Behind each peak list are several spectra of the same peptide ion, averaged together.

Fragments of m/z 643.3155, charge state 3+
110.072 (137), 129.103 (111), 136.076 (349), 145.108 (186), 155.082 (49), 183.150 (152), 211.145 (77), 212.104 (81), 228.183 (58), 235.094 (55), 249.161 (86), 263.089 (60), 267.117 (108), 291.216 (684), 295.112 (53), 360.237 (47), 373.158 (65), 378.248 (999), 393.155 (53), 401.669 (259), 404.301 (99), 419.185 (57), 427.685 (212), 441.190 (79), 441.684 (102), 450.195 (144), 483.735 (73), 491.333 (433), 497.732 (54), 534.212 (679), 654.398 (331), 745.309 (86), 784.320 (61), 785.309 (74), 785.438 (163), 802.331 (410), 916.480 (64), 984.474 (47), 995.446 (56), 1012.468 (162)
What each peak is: 291.216 -> y1; 378.248 -> y2; 491.333 -> y3; 654.398 -> y4; 785.438 -> y5; 916.480 -> y6; 419.185 -> b2; 534.212 -> b3; 745.309 -> b5; 802.331 -> b6; 1012.468 -> b8; 360.237 -> y2-H2O; 784.320 -> b6-H2O; 785.309 -> b6-NH3; 995.446 -> b8-NH3; 984.474 -> a8; 155.082 -> int(GP); 183.150 -> int(PL-CO); 211.145 -> int(PL); 212.104 -> int(PN); 235.094 -> int(MM-CO); 263.089 -> int(MM); 267.117 -> int(MY-CO); 295.112 -> int(MY); 136.076 -> Y immonium; 145.108 -> intact tag
Sequence: (+144.10)-NC(+57.02)DPNGPLMMYISK(+144.10) (confidence 0.99)
Formula: C77[13C]6H134N20[15N]2O24S3 | Monoisotopic mass: 1926.9245 Da | Explained intensity: 78% | Backbone bonds with an ion: 10 of 13 | Residues the ladder does not order: N1-C2, P4-N5, P7-L8

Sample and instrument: The sample was taken from Plasmodium falciparum. Fragmentation = HCD.